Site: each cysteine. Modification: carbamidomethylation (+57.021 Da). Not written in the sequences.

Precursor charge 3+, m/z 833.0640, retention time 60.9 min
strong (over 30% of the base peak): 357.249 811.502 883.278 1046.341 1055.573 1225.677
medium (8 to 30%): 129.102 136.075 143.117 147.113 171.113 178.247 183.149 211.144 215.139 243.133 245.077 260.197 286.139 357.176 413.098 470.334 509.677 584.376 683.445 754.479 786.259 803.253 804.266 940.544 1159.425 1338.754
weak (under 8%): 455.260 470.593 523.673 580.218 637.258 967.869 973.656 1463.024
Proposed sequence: LENPFDNYIIGLDEGAVNIPLK plus an iron(III) ion in place of three protons (+52.911 Da), site not determined
Posterior probability: 45%
Runners-up: LENPFDNYILGLDEGAVNIPLK + an iron(III) ion in place of three protons (+52.911 Da) (site open) (45%)
Mass alone cannot separate the I and L versions.
Fragment annotation (first sequence): 147.113 y1, 260.197 y2, 357.249 y3, 470.334 y4, 584.376 y5, 683.445 y6, 754.479 y7, 811.502 y8, 940.544 y9, 1055.573 y10, 1225.677 y12, 1338.754 y13, 243.133 b2, 357.176 b3, 883.278 b7, 1046.341 b8, 1159.425 b9, 129.102 y1-H2O, 215.139 a2, 143.117 int. IG-CO, 171.113 int. IG, 183.149 int. IP-CO, 211.144 int. IP, 245.077 int. DE, 286.139 int. GLD, 803.253 int. PFD(fe)NYI, 136.075 Y immonium

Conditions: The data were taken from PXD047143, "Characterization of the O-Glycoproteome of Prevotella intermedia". Sample origin: Prevotella intermedia ATCC 25611 = DSM 20706. Sample details: strain: ATCC 25611. Proteins were digested with trypsin. The instrument used was Orbitrap Fusion Lumos.